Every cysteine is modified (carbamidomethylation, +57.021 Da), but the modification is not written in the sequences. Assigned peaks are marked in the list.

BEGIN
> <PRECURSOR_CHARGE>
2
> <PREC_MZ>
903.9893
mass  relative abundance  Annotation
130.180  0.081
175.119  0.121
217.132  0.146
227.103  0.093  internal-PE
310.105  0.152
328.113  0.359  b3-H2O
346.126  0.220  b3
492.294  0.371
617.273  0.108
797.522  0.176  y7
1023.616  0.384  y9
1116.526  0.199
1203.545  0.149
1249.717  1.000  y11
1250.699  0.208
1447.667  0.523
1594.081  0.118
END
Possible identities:
1) EDTVLPEPEPIVVLEK, probability 0.90
PTMs: none
Chemical formula: C82H135N17O28
Theoretical neutral mass: 1805.9662 Da
Precursor error: -1.2 ppm
Intensity explained: 51%
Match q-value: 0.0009
Source protein: Uncharacterized protein LOC113502899 isoform X1 (LOC113502899, A0A7E5WI57)
Location: 2202-2217
Observed mass: 1805.964 Da
Stretches of unproven order: E1-T3, V4-L5, P6-E7, P8-E9, P10-K16

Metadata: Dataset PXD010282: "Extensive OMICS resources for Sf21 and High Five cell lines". Species listed for the study: Spodoptera frugiperda and Trichoplusia ni. Experimental condition: strain: High Five; material: cells; extract: tryptic peptides, high pH reversed-phase prefractionated; method: MaxQuant Andromeda peak list, HCD FTMS. The enzyme used for digestion was trypsin. Fragments with a clear isotope pattern were recalculated as singly charged ions.